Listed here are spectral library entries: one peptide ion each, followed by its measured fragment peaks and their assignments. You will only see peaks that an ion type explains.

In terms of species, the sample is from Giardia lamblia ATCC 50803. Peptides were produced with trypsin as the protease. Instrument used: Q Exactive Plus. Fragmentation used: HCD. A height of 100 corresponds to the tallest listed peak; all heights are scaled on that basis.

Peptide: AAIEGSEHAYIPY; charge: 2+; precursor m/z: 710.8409
102.055 2 immonium E
110.072 5 immonium H
115.087 2 a2
136.076 14 immonium Y
143.082 3 b2
182.081 3 y1
256.167 2 b3
279.134 100 y2
767.367 2 a8
795.360 7 b8
838.411 3 a9
866.400 13 b9
1001.472 5 a10
1029.463 25 b10
1114.555 3 a11
1142.548 15 b11
Assignment confidence: high, 99%